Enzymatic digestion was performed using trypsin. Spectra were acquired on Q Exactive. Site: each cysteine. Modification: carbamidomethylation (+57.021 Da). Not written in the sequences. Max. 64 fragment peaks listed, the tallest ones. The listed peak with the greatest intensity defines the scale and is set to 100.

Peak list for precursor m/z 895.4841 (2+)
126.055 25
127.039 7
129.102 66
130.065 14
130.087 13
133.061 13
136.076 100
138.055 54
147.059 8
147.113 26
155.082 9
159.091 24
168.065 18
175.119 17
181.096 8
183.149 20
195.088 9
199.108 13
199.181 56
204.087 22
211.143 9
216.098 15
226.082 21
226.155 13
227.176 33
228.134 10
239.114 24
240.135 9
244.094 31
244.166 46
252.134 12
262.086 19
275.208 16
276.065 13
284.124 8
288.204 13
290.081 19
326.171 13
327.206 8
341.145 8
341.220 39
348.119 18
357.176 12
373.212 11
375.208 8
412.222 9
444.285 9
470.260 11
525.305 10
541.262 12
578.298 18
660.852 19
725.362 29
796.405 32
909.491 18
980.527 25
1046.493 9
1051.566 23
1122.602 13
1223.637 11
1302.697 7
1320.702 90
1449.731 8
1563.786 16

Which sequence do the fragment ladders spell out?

The precursor at m/z 895.4841 with charge 2+ has a neutral mass of 1788.954 Da.

y series, reading in from the C-terminus, initial value water plus a proton (19.018):
y1 147.113: +128.095 = K
y2 275.208: +128.095 = K
y ion 578.298: +303.090 = a gap of unknown composition
y ion 725.362: +147.064 = F
y ion 796.405: +71.043 = A
y ion 909.491: +113.086 = L/I
y ion 980.527: +71.036 = A
y ion 1051.566: +71.039 = A
y ion 1122.602: +71.036 = A
y ion 1223.637: +101.035 = T
y ion 1320.702: +97.065 = P
y ion 1449.731: +129.029 = E
y ion 1563.786: +114.055 = N
Interval from the last y ion to the full peptide (MH+): 226.17 = maybe L/I + L/I

b series from the N-terminal end, starting value H+ (1.007):
b2 227.176: +226.169 = maybe L/I + L/I
b3 341.220: +114.044 = N
b4 470.260: +129.040 = E

What the steps support is [226.169]NEPTAAALAF[303.090]KK; they leave the rest open. Each L may be isoleucine.

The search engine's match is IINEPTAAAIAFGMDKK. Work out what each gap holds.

The gap of 226.169 is II, calculated 226.168.
The gap of 303.090 is GMD, calculated 303.089.
Calculated mass 1788.944 Da; observed 1788.954 Da.

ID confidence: 99%
Annotated peaks: 147.113 is y1 +K, 275.208 is y2 +K, 578.298 is y5 +GMD, 725.362 is y6 +F, 796.405 is y7 +A, 909.491 is y8 +I, 980.527 is y9 +A, 1051.566 is y10 +A, 1122.602 is y11 +A, 1223.637 is y12 +T, 1320.702 is y13 +P, 660.852 is y13++, 1449.731 is y14 +E, 1563.786 is y15 +N, 227.176 is b2 +II, 341.220 is b3 +N, 470.260 is b4 +E, 129.102 is y1-H2O, 130.087 is y1-NH3, 373.212 is y3-NH3, 1302.697 is y13-H2O, 199.181 is a2, 327.206 is internal AAAI, 341.145 is internal NEP, 357.176 is internal INE, 412.222 is internal PTAAA, 525.305 is internal PTAAAI